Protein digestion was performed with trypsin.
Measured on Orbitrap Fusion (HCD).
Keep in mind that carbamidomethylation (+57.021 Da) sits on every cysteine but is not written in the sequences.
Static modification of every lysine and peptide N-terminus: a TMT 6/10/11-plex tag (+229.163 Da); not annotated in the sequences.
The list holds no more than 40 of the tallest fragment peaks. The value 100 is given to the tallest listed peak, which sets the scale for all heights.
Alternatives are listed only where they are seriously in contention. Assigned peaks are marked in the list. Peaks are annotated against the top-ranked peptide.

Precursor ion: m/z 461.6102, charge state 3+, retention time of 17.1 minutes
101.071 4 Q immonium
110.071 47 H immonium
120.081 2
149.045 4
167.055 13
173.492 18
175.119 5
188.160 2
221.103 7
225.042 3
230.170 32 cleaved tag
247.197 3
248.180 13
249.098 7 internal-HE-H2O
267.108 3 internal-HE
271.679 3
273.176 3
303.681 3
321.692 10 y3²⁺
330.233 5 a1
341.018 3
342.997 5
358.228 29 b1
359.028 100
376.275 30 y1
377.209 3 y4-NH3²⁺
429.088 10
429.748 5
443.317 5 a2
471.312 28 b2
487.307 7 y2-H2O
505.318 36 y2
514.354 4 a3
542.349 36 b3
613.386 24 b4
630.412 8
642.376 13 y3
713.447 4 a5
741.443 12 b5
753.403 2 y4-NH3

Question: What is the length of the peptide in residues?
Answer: The peptide is 8 residues long.

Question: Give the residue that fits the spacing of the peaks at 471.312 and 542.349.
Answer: It works out to 71.037, which fits alanine (A) (residue mass 71.037).

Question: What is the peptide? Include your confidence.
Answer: QLAAQHEK
Certainty: 99%
Also possible: n/a

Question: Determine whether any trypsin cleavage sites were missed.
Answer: No site was missed.